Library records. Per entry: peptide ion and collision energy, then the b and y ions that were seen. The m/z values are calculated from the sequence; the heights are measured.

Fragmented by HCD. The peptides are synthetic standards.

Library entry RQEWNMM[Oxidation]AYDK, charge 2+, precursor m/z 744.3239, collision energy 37
147.1128:64 "y1";
262.1397:90 "y2";
285.1670:8 "b2";
357.6695:10 "b5++";
414.2096:38 "b3";
423.1898:15 "b6++";
425.2031:39 "y3";
496.2402:19 "y4";
496.7075:7 "b7++";
600.2889:20 "b4";
714.3318:100 "b5";
845.3723:60 "b6";
992.4077:13 "b7";
1063.4448:13 "b8"

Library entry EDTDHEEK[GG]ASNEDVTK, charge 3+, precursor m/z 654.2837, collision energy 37
147.1128:47 "y1";
245.0768:21 "b2";
248.1605:82 "y2";
347.2289:37 "y3";
462.2558:31 "y4";
591.2985:26 "y5";
598.2103:22 "b5";
705.3414:45 "y6";
727.2529:25 "b6";
792.3734:100 "y7";
856.2955:48 "b7";
863.4105:58 "y8";
1105.5483:7 "y9"

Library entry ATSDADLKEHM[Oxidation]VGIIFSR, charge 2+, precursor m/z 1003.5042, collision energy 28
175.1190:12 "y1";
262.1510:15 "y2";
409.2194:35 "y3";
522.3035:57 "y4";
561.2151:62 "b6";
674.2991:17 "b7";
692.4090:58 "y6";
723.4003:100 "y12++";
780.9138:17 "y13++";
791.4774:42 "y7";
816.4323:74 "y14++";
917.4618:20 "y16++";
931.4367:56 "b9";
938.5128:20 "y8";
1068.4956:23 "b10";
1075.5717:69 "y9";
1204.6143:66 "y10";
1332.7092:15 "y11"

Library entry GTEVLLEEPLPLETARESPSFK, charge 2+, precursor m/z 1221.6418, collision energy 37
147.1128:8 "y1";
159.0764:22 "b2";
288.1190:70 "b3";
294.1812:12 "y2";
381.2133:6 "y3";
387.1874:53 "b4";
478.2660:18 "y4";
500.2715:21 "b5";
565.2980:5 "y5";
613.3555:6 "b6";
681.3566:17 "y12++";
850.4418:7 "y7";
921.4789:7 "y8";
968.4935:5 "b9";
1022.5266:14 "y9";
1151.5691:10 "y10";
1264.6532:6 "y11";
1361.7059:58 "y12";
1474.7900:7 "y13";
1571.8428:100 "y14";
1700.8854:15 "y15";
1829.9280:16 "y16";
1943.0121:9 "y17"

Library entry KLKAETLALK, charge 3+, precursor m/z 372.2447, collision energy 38
147.1128:100 "y1";
242.1863:27 "b2";
260.1969:47 "y2";
331.2340:43 "y3";
370.2813:2 "b3";
437.2738:4 "y8++";
441.3184:4 "b4";
444.3181:18 "y4";
545.3657:10 "y5";
570.3610:4 "b5";
671.4086:6 "b6";
674.4083:4 "y6";
745.4454:12 "y7";
784.4927:2 "b7"

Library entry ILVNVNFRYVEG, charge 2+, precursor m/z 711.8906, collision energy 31
205.0819:6 "y2";
227.1754:100 "b2";
304.1503:2 "y3";
326.2438:11 "b3";
440.2867:10 "b4";
478.7874:3 "b8++";
539.3552:3 "b5";
560.3191:3 "b9++";
623.3148:8 "y5";
770.3832:12 "y6";
884.4261:52 "y7";
956.5676:4 "b8";
983.4945:23 "y8";
1097.5375:63 "y9";
1119.6310:5 "b9";
1196.6058:54 "y10";
1218.6993:5 "b10";
1309.6899:7 "y11"

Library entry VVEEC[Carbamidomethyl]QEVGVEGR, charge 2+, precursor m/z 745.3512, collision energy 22
175.1190:2 "y1";
199.1441:40 "b2";
232.1404:30 "y2";
328.1867:21 "b3";
361.1830:59 "y3";
457.2293:18 "b4";
460.2514:11 "y4";
517.2729:100 "y5";
581.7615:7 "y10++";
616.3413:36 "y6";
617.2599:13 "b5";
646.2828:73 "y11++";
695.8170:16 "y12++";
873.4424:23 "y8";
874.3611:26 "b7";
973.4295:35 "b8";
1030.4509:10 "b9";
1033.4731:41 "y9";
1129.5194:27 "b10";
1162.5157:33 "y10";
1258.5620:13 "b11";
1291.5583:40 "y11"

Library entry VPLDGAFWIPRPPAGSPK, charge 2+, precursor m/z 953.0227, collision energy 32
147.1128:5 "y1";
197.1284:19 "b2";
244.1656:16 "y2";
310.2125:2 "b3";
425.2395:8 "b4";
482.2609:3 "b5";
553.2980:10 "b6";
653.3617:12 "y7";
700.3665:7 "b7";
740.9066:9 "y14++";
798.4201:2 "y15++";
809.4628:4 "y8";
854.9621:2 "y16++";
886.4457:7 "b8";
903.4885:19 "y17++";
906.5156:100 "y9";
999.5298:6 "b9";
1019.5997:30 "y10";
1205.6790:39 "y11";
1252.6837:3 "b11";
1352.7473:27 "y12";
1423.7844:4 "y13";
1480.8059:17 "y14";
1595.8329:11 "y15";
1708.9170:7 "y16"

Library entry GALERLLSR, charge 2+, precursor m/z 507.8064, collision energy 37
129.0659:27 "b2";
175.1190:100 "y1";
242.1499:33 "b3";
262.1510:34 "y2";
264.1505:1 "b5++";
322.7137:69 "y5++";
371.1925:7 "b4";
375.2350:38 "y3";
387.2350:9 "y6++";
443.7771:12 "y7++";
479.2956:7 "y8++";
488.3191:74 "y4";
527.2936:39 "b5";
640.3777:26 "b6";
644.4202:4 "y5";
753.4617:36 "b7";
773.4628:2 "y6";
840.4938:29 "b8"

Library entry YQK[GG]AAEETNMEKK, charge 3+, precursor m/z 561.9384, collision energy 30
147.1128:21 "y1";
268.1490:4 "y4++";
275.2078:43 "y2";
292.1292:42 "b2";
325.1705:8 "y5++";
338.6743:5 "b5++";
375.6944:25 "y6++";
403.1956:9 "b6++";
404.2504:13 "y3";
440.2157:15 "y7++";
467.7169:7 "b7++";
504.7370:12 "y8++";
518.2407:9 "b8++";
534.2671:19 "b3";
535.2908:30 "y4";
540.2555:14 "y9++";
575.7740:33 "y10++";
605.3042:15 "b4";
649.3338:53 "y5";
676.3413:28 "b5";
696.8430:100 "y11++";
750.3815:70 "y6";
760.8723:22 "y12++";
805.3839:27 "b6";
879.4241:43 "y7";
934.4265:12 "b7";
1008.4666:21 "y8";
1079.5038:17 "y9";
1150.5409:8 "y10"

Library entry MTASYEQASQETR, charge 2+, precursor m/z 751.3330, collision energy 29
175.1190:9 "y1";
233.0954:29 "b2";
276.1666:23 "y2";
304.1326:15 "b3";
391.1646:13 "b4";
405.2092:12 "y3";
533.2678:14 "y4";
554.2279:3 "b5";
556.2543:3 "y9++";
620.2998:59 "y5";
635.2889:1 "y11++";
683.2705:4 "b6";
685.8127:2 "y12++";
691.3369:64 "y6";
811.3291:3 "b7";
819.3955:76 "y7";
882.3662:3 "b8";
948.4381:100 "y8";
1111.5015:64 "y9";
1198.5334:70 "y10";
1269.5706:58 "y11";
1370.6183:12 "y12"

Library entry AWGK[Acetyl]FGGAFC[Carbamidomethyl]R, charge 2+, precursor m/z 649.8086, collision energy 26
175.1190:4 "y1";
258.1237:39 "b2";
315.1452:4 "b3";
335.1496:6 "y2";
482.2180:8 "y3";
485.2507:22 "b4";
492.7396:7 "y8++";
521.2504:8 "y9++";
553.2551:5 "y4";
610.2766:13 "y5";
614.2900:16 "y10++";
667.2980:68 "y6";
689.3406:3 "b6";
746.3621:1 "b7";
814.3665:100 "y7";
817.3992:2 "b8";
984.4720:11 "y8";
1041.4934:84 "y9"